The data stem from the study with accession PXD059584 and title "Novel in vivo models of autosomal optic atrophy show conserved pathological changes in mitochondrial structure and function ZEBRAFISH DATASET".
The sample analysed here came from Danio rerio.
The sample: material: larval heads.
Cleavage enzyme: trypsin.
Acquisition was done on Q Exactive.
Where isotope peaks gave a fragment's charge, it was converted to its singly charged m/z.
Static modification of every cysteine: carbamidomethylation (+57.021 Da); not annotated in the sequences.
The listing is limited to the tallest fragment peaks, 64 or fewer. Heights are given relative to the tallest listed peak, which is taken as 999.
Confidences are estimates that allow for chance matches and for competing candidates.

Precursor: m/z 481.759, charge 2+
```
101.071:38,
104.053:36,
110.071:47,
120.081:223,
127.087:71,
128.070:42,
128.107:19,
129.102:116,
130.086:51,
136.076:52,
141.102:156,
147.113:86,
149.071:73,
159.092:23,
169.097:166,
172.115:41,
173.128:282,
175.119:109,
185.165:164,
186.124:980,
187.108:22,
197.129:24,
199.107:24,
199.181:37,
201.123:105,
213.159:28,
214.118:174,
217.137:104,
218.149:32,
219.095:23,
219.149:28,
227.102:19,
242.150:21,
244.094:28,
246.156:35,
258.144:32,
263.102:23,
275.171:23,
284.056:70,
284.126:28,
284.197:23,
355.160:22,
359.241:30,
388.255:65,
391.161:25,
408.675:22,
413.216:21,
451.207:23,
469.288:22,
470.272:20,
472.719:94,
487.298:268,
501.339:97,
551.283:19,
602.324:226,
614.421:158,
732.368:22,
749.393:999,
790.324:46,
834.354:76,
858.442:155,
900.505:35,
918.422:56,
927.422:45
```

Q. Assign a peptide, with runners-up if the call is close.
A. NVFDQLAR - 99%

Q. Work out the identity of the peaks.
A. 101.071 immonium Q | 120.081 immonium F | 175.119 y1 | 186.124 a2 | 214.118 b2 | 242.150 internal-QL | 244.094 internal-DQ | 246.156 y2 | 263.102 internal-FD | 359.241 y3 | 391.161 internal-FDQ | 469.288 y4-18 | 470.272 y4-17 | 487.298 y4 | 602.324 y5 | 732.368 y6-17 | 749.393 y6

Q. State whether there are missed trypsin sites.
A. No, none.

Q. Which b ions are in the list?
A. b2.